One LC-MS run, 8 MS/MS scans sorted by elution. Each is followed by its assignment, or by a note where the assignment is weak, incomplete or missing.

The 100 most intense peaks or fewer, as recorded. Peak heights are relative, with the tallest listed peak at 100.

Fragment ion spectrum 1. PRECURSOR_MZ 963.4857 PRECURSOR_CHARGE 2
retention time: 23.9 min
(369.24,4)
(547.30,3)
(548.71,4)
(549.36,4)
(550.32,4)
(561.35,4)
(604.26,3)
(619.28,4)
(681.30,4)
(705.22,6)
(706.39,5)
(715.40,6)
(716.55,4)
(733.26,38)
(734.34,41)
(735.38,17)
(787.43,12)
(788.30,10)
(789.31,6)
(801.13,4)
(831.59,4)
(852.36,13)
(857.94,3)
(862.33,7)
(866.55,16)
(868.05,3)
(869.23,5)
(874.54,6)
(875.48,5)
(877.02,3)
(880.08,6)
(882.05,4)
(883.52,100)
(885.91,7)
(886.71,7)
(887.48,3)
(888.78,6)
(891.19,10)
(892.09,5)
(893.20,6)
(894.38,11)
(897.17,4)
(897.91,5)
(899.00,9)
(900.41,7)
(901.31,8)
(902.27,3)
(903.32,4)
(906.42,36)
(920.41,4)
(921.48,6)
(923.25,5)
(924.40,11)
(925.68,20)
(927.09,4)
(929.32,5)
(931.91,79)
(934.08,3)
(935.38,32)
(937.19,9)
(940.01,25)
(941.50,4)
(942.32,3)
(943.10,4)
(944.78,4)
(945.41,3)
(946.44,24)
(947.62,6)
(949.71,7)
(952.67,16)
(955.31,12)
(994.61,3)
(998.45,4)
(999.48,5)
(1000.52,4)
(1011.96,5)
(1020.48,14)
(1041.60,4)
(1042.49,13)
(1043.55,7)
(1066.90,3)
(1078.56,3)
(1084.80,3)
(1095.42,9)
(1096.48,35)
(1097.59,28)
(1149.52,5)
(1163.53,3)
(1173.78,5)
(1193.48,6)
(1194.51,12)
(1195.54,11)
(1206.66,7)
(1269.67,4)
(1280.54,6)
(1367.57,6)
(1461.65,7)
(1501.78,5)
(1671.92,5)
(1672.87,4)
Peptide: [TMT6plex]-VTSSEPPNPAS[Phospho]SSK[TMT6plex]
Match probability: 75%
Competing matches: [TMT6plex]-VTSSEPPNPASS[Phospho]SK[TMT6plex] (confidence 10%); [TMT6plex]-VTSSEPPNPASSS[Phospho]K[TMT6plex] (confidence 5%)
The doubt is over which residue is modified.
Protein match: UBX domain-containing protein 4 (UBXN4, Q92575)
Protein positions: 446-459
Fragment ions (first sequence): 733.26 b(5) | 1096.48 y(8) | 1097.59 y(8) iso1 | 787.43 y(6)-H3PO4 | 955.31 p-NH3++ | 1095.42 y(9)-H3PO4 | 901.31 y(7)-H3PO4 | 715.40 b(5)-H2O | 1193.48 y(9) | 999.48 y(7) | 550.32 y(3) | 998.45 y(8)-H3PO4 | 619.28 y(4)-H3PO4 | 1041.60 b(8) | 604.26 b(4) | 902.27 y(7)-H3PO4 iso1 | 1078.56 y(8)-H2O

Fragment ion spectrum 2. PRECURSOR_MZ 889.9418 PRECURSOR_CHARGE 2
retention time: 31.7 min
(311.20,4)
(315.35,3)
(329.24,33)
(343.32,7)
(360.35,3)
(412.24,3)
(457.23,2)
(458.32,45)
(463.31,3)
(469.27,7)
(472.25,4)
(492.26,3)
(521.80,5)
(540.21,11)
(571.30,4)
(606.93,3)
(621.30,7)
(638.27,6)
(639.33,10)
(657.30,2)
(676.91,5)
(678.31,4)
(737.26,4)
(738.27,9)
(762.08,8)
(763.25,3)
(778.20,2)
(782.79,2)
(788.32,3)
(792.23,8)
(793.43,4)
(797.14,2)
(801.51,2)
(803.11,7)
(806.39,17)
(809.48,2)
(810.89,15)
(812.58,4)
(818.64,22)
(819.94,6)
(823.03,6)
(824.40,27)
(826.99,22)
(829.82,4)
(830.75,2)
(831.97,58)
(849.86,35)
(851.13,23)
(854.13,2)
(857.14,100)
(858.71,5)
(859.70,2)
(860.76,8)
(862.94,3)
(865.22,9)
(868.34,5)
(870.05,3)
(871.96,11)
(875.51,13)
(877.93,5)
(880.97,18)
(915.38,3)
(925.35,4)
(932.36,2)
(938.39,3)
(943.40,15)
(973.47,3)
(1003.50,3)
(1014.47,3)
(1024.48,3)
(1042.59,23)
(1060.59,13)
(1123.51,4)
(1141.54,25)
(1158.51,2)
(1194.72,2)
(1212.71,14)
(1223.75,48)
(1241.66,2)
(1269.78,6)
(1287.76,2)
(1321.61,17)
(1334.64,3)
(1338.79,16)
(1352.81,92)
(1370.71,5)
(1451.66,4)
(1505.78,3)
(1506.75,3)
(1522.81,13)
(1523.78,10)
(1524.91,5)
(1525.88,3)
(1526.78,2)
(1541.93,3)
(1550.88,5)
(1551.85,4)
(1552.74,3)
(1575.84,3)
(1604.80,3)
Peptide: [TMT6plex]-LDYGQHVVAGT[Phospho]PGR
Match probability: 99%
Molecular formula: C72[13C]4H121N21[15N]O25P
Bonds covered: 12 of 13
Protein match: Eukaryotic initiation factor 4A-III (EIF4A3, P38919)
Protein positions: 153-166
Fragment ions: 1352.81 b(11)-H3PO4 | 1223.75 y(12)-H3PO4 | 458.32 b(2) | 329.24 y(3) | 1141.54 b(8) or y(11)-NH3 | 1042.59 b(7) | 880.97 p-H2O++ | 806.39 b(5) | 1321.61 y(12) | 1338.79 y(13)-H3PO4 | 943.40 b(6) | 1212.71 b(9) | 875.51 y(9)-H3PO4 | 1060.59 y(11)-H3PO4 | 540.21 y(6)-H3PO4 | 639.33 y(7)-H3PO4 | 343.32 b(1) | 469.27 y(5)-H3PO4 | 1269.78 b(10) | 638.27 y(6) | 676.91 b(11)-H3PO4++ | 311.20 y(3)-H2O | 737.26 y(7) | 678.31 b(4) | 1003.50 y(10)-H3PO4 | 973.47 y(9) | 1604.80 b(13) | 412.24 y(4)-H3PO4 | 1024.48 b(7)-H2O | 315.35 a(1) | 492.26 y(4)-H2O | 1241.66 a(10) | 1194.72 b(9)-H2O | 1158.51 y(11)

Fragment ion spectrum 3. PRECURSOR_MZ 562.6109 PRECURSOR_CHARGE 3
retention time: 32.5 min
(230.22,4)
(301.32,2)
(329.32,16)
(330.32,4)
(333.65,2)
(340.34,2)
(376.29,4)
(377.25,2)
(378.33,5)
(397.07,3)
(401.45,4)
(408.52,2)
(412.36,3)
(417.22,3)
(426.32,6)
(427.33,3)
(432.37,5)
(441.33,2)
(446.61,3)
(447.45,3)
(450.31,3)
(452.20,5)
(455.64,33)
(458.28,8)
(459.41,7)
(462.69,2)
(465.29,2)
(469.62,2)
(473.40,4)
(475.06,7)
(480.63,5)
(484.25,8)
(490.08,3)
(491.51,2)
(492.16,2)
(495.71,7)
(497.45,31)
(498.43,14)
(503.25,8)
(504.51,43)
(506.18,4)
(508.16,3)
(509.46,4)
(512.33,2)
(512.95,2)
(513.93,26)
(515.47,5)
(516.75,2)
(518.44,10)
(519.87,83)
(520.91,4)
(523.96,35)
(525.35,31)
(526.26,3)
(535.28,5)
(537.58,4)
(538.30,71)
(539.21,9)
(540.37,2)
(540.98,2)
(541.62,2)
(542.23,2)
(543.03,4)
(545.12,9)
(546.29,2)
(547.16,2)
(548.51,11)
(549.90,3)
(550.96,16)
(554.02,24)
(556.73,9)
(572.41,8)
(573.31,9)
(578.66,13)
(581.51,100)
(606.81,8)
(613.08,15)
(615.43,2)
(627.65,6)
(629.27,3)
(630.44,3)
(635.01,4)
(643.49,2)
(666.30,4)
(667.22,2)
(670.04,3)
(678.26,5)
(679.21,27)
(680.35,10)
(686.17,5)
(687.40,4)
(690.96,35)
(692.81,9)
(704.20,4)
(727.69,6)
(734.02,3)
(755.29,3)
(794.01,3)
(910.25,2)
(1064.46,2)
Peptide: [TMT6plex]-VPVPGPGS[Phospho]GGNGPER
Match probability: 99%
Molecular formula: C66[13C]4H114N20[15N]O25P
Bonds covered: 8 of 14
Protein match: Protein FAM83H (FAM83H, Q6ZRV2)
Protein positions: 640-654
Fragment ions: 581.51 y(12)++ | 504.51 y(10)++ | 455.64 y(9)++ | 525.35 b(3) | 497.45 a(3) | 679.21 y(14)++ or b(5) | 329.32 b(1) | 556.73 p-H2O+++ | 458.28 y(4) | 426.32 b(2) | 629.27 y(6) | 526.26 b(3) iso1 | 910.25 y(9) | 1064.46 y(11)

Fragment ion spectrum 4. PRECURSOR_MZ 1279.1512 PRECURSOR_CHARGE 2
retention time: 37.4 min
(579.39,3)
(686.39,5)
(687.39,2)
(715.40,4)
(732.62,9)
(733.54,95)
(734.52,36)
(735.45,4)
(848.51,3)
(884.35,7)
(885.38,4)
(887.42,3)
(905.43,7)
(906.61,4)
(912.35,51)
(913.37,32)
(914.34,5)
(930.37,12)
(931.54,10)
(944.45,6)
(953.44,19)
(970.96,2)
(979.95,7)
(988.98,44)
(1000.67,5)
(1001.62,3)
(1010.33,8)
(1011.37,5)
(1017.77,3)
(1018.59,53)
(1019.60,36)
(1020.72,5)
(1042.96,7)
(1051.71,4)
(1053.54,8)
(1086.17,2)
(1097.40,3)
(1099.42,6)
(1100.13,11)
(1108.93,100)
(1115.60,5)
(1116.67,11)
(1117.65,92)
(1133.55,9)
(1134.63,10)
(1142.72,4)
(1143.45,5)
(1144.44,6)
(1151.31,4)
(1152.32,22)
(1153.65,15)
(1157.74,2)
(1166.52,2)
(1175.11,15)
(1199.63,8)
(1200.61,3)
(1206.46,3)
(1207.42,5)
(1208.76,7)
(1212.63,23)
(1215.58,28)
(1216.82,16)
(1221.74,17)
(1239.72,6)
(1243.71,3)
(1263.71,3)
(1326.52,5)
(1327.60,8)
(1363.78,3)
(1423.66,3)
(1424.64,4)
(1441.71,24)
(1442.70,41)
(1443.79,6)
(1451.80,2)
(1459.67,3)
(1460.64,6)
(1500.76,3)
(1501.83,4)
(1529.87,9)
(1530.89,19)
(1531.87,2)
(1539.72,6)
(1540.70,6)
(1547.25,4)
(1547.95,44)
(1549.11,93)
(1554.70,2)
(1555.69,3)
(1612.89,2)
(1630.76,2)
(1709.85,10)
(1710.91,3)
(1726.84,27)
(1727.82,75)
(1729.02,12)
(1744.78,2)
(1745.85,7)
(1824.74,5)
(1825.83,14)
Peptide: [Acetyl]-S[Phospho]DQEAK[TMT6plex]PSTEDLGDK[TMT6plex]K[TMT6plex]
Match probability: 98%
Molecular formula: C97[13C]12H181N23[15N]3O41P
Bonds covered: 9 of 15
Protein match: Small ubiquitin-related modifier 1 (SUMO1, P63165)
Protein positions: 2-17
Fragment ions: 733.54 y(2) | 1018.59 y(5) | 912.35 b(6)-H3PO4 | 1547.95 y(10) | 988.98 y(12)++ | 1019.60 y(5) iso1 | 734.52 y(2) iso1 | 913.37 b(6)-H3PO4 iso1 | 1726.84 b(14)-H3PO4 | 1441.71 b(11)-H3PO4 | 953.44 y(11)++ | 1530.89 y(10)-NH3 | 1175.11 y(15)++ | 1116.67 y(6)-NH3 | 1709.85 b(13) | 1529.87 y(10)-H2O | 1133.55 y(6) | 1010.33 b(6) | 1539.72 b(11) | 1540.70 b(11) iso1 | 1000.67 y(5)-H2O | 1115.60 y(6)-H2O | 1824.74 b(14) | 1326.52 b(10)-H3PO4 | 1011.37 b(6) iso1 | 1424.64 b(10) | 1363.78 y(8) | 848.51 y(3) | 1710.91 b(13) iso1 | 1554.70 b(12)-H3PO4 | 1531.87 y(10)-NH3 iso1

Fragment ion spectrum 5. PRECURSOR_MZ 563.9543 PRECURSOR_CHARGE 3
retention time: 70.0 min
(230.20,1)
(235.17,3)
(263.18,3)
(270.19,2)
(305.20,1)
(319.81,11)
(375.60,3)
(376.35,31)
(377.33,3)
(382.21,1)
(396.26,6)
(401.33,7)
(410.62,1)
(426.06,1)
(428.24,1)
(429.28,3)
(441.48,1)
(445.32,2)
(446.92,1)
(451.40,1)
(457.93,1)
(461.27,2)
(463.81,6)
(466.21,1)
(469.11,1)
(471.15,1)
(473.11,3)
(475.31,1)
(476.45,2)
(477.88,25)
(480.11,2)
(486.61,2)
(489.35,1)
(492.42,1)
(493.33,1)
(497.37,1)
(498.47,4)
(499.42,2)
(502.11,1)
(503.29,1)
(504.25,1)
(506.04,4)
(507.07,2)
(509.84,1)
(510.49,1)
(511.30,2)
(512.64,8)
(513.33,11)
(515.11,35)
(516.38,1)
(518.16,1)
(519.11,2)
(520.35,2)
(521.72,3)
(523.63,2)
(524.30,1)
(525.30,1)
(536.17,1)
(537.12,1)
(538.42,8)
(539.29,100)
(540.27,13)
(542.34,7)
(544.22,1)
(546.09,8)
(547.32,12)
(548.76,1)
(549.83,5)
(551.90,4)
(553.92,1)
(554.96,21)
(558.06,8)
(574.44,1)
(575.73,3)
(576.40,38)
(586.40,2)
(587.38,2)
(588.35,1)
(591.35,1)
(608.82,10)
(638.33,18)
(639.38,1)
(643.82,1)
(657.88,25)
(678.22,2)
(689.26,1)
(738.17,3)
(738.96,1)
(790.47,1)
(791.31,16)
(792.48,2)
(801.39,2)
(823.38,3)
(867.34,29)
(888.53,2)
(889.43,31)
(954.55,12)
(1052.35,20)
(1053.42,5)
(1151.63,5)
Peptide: [TMT6plex]-ES[Phospho]YSIYVYK[TMT6plex]
Match probability: 65%
Competing matches: [TMT6plex]-ESYS[Phospho]IYVYK[TMT6plex] (confidence 35%)
The doubt is over which residue is modified.
Fragment ions (first sequence): 539.29 y(2) | 576.40 b(7)++ | 376.35 y(1) | 889.43 b(5) | 477.88 b(6)-H3PO4++ | 657.88 b(8)++ | 1052.35 b(6) | 638.33 y(3) | 791.31 b(5)-H3PO4 | 540.27 y(2) iso1 | 954.55 b(6)-H3PO4 | 319.81 y(3)++ | 608.82 b(8)-H3PO4++ | 558.06 p-H2O+++ | 401.33 y(4)++ | 396.26 b(5)-H3PO4++ | 1151.63 b(7) | 377.33 y(1) iso1 | 445.32 b(5)++ | 792.48 b(5)-H3PO4 iso1 | 639.38 y(3) iso1

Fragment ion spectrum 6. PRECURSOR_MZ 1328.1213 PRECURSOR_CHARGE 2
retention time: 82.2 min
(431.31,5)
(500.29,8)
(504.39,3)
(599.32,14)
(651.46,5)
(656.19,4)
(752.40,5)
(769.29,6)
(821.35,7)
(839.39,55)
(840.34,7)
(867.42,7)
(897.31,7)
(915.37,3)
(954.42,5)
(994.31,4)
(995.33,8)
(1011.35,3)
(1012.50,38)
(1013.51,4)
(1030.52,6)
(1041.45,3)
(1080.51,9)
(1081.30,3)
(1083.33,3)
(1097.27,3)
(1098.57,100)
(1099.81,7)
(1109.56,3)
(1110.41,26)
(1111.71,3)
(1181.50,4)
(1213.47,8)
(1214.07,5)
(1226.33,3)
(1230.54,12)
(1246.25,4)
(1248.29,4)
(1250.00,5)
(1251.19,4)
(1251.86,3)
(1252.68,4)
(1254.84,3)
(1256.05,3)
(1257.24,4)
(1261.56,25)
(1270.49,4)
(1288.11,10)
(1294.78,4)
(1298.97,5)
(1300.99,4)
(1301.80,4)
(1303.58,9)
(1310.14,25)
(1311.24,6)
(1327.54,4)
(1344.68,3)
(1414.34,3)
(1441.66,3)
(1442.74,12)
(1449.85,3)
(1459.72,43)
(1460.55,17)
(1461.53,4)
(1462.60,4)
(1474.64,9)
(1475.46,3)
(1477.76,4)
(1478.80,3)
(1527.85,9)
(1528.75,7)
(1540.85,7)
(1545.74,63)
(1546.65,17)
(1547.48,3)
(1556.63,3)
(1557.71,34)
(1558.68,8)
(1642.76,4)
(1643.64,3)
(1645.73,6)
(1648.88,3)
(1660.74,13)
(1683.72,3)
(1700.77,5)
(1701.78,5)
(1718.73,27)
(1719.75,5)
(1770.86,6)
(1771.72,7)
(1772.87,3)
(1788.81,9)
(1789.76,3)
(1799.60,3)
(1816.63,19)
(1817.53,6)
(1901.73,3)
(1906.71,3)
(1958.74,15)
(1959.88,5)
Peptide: [TMT6plex]-SNS[Phospho]VGIQDAFNDGSDSTFQK[TMT6plex]
Match probability: 65%
Competing matches: [TMT6plex]-S[Phospho]NSVGIQDAFNDGSDSTFQK[TMT6plex] (confidence 30%)
The doubt is over which residue is modified.
Protein match: AT-rich interactive domain-containing protein 1A (ARID1A, O14497)
Protein positions: 1182-1201
Fragment ions (first sequence): 1098.57 y(8) | 1545.74 y(12) | 839.39 y(5) | 1459.72 b(12)-H3PO4 | 1012.50 b(8)-H3PO4 | 1557.71 b(12) | 1718.73 b(15)-H3PO4 | 1110.41 b(8) | 1816.63 b(15) | 1460.55 b(12)-H3PO4 iso1 | 1546.65 y(12) iso1 | 1958.74 y(16) | 599.32 b(4)-H3PO4 | 1660.74 y(13) | 1230.54 b(10)-H3PO4 | 1442.74 b(11) | 1474.64 y(11) | 1080.51 y(8)-H2O | 1527.85 y(12)-H2O | 1788.81 y(14) | 1558.68 b(12) iso1 | 1213.47 y(9) | 995.33 b(7) | 500.29 b(3)-H3PO4 | 897.31 b(7)-H3PO4 | 840.34 y(5) iso1 | 821.35 y(5)-H2O | 867.42 b(6) | 769.29 b(6)-H3PO4 | 1817.53 b(15) iso1 | 1770.86 y(14)-H2O | 431.31 b(2) | 954.42 y(6) | 651.46 y(3) | 1959.88 y(16) iso1 | 1719.75 b(15)-H3PO4 iso1 | 752.40 y(4) | 656.19 b(5)-H3PO4 | 1642.76 y(13)-H2O | 1013.51 b(8)-H3PO4 iso1 | 1181.50 b(9) | 1683.72 b(14)-H2O | 504.39 y(2) | 1344.68 b(11)-H3PO4 | 1906.71 b(17)-H3PO4 | 1789.76 y(14) iso1 | 1041.45 y(7) | 1475.46 y(11) iso1

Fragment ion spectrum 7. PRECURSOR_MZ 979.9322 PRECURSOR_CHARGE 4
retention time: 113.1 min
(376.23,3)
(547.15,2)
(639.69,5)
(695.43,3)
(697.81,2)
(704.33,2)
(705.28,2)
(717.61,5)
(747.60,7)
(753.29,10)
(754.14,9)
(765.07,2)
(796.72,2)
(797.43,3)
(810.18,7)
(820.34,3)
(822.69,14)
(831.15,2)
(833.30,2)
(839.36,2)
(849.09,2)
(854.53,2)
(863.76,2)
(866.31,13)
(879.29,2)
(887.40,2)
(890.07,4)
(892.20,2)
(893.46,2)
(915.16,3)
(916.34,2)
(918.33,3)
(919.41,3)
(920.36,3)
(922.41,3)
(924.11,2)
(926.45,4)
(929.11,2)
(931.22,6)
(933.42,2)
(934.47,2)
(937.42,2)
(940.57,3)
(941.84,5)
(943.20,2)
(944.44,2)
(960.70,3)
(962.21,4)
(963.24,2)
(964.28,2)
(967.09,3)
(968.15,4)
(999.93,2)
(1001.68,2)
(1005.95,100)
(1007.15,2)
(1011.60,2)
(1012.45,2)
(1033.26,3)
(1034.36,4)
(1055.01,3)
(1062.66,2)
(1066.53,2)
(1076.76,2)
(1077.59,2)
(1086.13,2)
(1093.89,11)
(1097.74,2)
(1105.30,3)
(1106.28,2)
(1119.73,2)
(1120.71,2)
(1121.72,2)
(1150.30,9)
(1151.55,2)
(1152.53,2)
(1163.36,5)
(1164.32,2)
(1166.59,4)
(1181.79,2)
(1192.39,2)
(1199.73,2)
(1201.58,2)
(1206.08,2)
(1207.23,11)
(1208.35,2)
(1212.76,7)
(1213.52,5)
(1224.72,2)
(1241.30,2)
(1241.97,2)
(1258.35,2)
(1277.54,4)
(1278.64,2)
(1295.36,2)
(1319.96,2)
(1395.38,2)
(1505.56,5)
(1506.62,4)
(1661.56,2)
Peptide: [TMT6plex]-ALMDEEDMDDVVDADEYLIPQQGFFSS[Phospho]PSTSR
Match probability: 65%
Competing matches: [TMT6plex]-ALMDEEDMDDVVDADEYLIPQQGFFS[Phospho]SPSTSR (confidence 15%)
The doubt is over which residue is modified.
Fragment ions (first sequence): 866.31 y(15)++ | 1093.89 b(17)++ | 753.29 y(13)++ | 1150.30 b(18)++ | 1212.76 y(21)++ | 1505.56 y(13) | 1506.62 y(13) iso1 | 918.33 b(6)

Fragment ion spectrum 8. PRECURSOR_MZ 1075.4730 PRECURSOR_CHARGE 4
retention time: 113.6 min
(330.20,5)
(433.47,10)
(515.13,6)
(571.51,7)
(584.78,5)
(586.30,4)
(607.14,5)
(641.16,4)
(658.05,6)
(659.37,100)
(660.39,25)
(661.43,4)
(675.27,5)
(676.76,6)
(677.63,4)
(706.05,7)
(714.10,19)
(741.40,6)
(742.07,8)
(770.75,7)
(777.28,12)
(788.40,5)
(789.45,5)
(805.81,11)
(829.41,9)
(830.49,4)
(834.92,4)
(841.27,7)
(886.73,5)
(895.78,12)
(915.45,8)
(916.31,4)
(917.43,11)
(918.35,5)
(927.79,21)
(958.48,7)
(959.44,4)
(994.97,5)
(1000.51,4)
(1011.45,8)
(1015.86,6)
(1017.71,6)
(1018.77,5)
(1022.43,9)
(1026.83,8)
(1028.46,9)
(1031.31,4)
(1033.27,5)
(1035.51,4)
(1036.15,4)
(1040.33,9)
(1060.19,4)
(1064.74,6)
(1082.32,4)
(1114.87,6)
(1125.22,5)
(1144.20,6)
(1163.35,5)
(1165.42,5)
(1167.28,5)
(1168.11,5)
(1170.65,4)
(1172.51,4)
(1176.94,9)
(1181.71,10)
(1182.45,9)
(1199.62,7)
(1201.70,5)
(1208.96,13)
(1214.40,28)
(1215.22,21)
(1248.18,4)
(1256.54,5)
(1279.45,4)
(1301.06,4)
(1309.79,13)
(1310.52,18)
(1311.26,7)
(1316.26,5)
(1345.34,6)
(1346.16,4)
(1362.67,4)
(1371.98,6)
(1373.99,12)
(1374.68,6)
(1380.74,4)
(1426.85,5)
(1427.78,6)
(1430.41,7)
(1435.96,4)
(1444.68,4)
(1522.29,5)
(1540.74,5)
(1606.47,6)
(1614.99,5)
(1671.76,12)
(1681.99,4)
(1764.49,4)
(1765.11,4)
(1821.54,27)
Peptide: [TMT6plex]-SSGDVLETFNFLENADDS[Phospho]DEDEENDMIEGIPEGK[TMT6plex]
Match probability: 90%
Molecular formula: C172[13C]8H275N40[15N]2O75PS
Bonds covered: 10 of 33
Protein match: Striatin-3 (STRN3, Q13033)
Protein positions: 240-273
Fragment ions: 659.37 y(4) | 660.39 y(4) iso1 | 714.10 b(11)++ | 917.43 b(7) | 433.47 y(2) or a(3) | 829.41 y(6) | 958.48 y(7) | 1426.85 b(11) | 918.35 b(7) iso1 | 1256.54 b(21)-H3PO4++ | 788.40 b(6) | 1165.42 b(9) | 675.27 b(5) | 1248.18 b(20)++ | 830.49 y(6) iso1 | 1380.74 y(22)++ | 1000.51 b(8)-H2O | 959.44 y(7) iso1

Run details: The material is from Homo sapiens. Nuclear/cytosolic fractionation; LysC/trypsin digestion, TMT labelling and pooling, Fe-NTA phosphopeptide enrichment, high-pH reversed-phase fractionation (6 fractions); nanoLC on Accucore150 C18, Orbitrap Fusion Lumos, SPS-MS3 TMT. Conditions of this sample: strain: HEK293T; material: cells; extract: phosphopeptide enrichment (Fe-NTA); fraction: 5. Digestion enzyme: trypsin. The mass spectrometer used was Orbitrap Fusion Lumos, with CID as the fragmentation method. Expect fragment mass errors of up to 0.5 m/z.